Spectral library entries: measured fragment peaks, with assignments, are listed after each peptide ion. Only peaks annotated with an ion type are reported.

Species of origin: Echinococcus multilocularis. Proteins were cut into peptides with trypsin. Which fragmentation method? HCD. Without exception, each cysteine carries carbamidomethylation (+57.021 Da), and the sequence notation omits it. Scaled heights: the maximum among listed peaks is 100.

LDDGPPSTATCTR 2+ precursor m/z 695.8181
893.42	100 <y8>
495.74	56 <y9 2+>
990.47	31 <y9>
796.36	31 <y7>
608.28	24 <y5>
1047.49	23 <y10>
709.33	23 <y6>
537.25	18 <y4>
229.12	16 <b2>
127.09	14 <internal GP-CO>
201.12	13 <a2>
447.21	11 <y8 2+>
175.12	11 <y1>
155.08	10 <internal GP>
1162.51	9 <y11>
875.39	7 <y8-H2O>
288.08	6 <internal DDG>
436.19	6 <y3>
344.15	6 <b3>
1277.53	5 <y12>
252.13	5 <internal GPP>
276.17	5 <y2>
486.74	4 <y9-H2O 2+>
195.11	4 <internal PP>
185.09	4 <internal PS>
385.14	4 <internal DDGP>
231.06	3 <internal DD>
P(correct): 99%

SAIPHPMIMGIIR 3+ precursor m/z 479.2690
930.53	100 <y8>
235.12	84 <internal PH>
110.07	52 <Imm-H>
131.08	47 <a2>
159.08	21 <b2>
175.12	21 <y1>
207.12	19 <internal PH-CO>
458.31	16 <y4>
702.43	13 <y6>
589.35	12 <y5>
833.48	9 <y7>
348.20	6 <internal IPH>
1067.58	6 <y9>
342.18	6 <internal PMI>
465.77	6 <y8 2+>
534.30	6 <y9 2+>
288.20	5 <y2>
158.09	4 <y1-NH3>
104.05	4 <Imm-M>
271.18	3 <y2-NH3>
576.29	3 <internal PHPMI>
530.25	3 <internal PMIMG>
302.15	3 <internal IMG>
P(correct): 99%